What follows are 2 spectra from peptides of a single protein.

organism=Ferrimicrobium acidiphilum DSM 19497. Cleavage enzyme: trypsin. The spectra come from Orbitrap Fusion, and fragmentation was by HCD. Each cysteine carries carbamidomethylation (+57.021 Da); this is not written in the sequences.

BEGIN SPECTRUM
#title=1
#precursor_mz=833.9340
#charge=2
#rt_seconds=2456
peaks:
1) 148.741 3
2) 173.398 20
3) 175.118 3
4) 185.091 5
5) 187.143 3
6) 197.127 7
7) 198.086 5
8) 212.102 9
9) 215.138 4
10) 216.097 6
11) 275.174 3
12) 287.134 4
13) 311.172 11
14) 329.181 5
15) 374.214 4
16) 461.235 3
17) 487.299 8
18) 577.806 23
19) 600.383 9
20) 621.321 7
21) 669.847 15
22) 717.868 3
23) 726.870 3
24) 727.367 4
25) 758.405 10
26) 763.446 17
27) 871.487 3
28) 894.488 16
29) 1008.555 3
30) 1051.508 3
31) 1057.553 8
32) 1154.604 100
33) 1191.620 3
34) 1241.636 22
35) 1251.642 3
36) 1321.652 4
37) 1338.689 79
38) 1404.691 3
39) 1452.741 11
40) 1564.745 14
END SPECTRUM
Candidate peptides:
1) ITNPSPYMYLLQAR, almost certain, 99%
Ion assignments: y9 at 1154.604, y11 at 1338.689, y9²⁺ at 577.806, y10 at 1241.636, y6 at 763.446, y7 at 894.488, y11²⁺ at 669.847, y12 at 1452.741, b3-H2O at 311.172, y5 at 600.383, internal NP at 212.102, y4 at 487.299, y8 at 1057.553, b2-H2O at 197.127, y10²⁺ at 621.321, internal TN at 216.097, internal TN-H2O at 198.086, internal PS at 185.091, b3 at 329.181, y3 at 374.214, y12²⁺ isotope at 727.367, y11-NH3 at 1321.652, b2 at 215.138, y1 at 175.118, a2 at 187.143, y12-H2O²⁺ at 717.868, y12²⁺ at 726.870, b12-NH3 at 1404.691

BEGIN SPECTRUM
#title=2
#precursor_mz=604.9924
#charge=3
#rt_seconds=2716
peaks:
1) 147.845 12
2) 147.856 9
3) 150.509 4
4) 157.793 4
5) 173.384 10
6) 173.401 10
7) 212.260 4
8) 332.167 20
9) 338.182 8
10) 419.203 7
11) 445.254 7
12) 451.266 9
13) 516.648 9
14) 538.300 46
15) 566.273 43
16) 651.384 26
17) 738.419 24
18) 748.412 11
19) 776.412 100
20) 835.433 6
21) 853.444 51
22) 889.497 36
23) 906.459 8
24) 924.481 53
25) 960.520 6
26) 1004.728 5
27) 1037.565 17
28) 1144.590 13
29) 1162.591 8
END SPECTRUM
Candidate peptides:
1) RFDFPLLADSLSLYR, almost certain, 99%
Ion assignments: b6 at 776.412, y8 at 924.481, y7 at 853.444, y4 at 538.300, b4 at 566.273, b7 at 889.497, y5 at 651.384, y6 at 738.419, b5²⁺ at 332.167, y9 at 1037.565, b10-H2O at 1144.590, a6 at 748.412, y3 at 451.266, b10 at 1162.591, y2 at 338.182, b3 at 419.203, b7²⁺ at 445.254, y7-H2O at 835.433

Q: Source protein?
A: Anthranilate synthase component 1 (trpE, A0A0D8FUL2).

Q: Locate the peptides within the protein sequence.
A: RFDFPLLADSLSLYR (251-265), ITNPSPYMYLLQAR (269-282).

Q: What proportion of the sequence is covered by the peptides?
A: Residue count: 29 covered of 500 total (6%).